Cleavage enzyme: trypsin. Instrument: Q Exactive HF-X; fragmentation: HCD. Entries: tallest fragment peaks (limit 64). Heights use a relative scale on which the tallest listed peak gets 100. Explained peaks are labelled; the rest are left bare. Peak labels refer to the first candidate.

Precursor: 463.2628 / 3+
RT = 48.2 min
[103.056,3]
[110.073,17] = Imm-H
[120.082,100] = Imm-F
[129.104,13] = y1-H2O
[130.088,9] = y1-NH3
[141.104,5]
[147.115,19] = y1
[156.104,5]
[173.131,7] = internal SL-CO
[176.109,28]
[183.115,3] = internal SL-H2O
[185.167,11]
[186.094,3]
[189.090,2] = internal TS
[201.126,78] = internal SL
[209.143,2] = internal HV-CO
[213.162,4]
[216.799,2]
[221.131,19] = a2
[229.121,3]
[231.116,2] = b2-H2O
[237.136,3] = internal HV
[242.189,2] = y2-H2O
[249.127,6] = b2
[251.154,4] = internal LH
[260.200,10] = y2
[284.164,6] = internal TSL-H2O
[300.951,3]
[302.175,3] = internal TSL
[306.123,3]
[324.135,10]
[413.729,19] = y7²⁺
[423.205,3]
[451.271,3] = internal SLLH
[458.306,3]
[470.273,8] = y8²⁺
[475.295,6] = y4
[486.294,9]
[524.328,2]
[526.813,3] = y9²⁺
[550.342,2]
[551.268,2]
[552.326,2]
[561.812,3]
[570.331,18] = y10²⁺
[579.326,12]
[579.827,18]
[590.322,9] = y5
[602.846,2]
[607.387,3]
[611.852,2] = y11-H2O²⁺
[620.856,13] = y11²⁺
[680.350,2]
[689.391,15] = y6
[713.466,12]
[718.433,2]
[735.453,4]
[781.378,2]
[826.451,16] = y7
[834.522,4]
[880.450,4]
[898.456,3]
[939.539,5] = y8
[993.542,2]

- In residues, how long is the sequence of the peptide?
  Number of residues: 12.

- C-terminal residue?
  That is lysine (K).

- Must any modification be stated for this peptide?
  Negative.

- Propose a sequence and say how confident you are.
  #1 FTSLLHVDTNLK (99%)

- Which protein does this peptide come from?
  Pur operon repressor (purR, A0AB35G263, Leuconostoc gelidum), residues 245 to 256; number of other genes with the same peptide: 1.

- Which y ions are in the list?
  y1, y2, y4, y5, y6, y7, y8, y9, y10 and y11.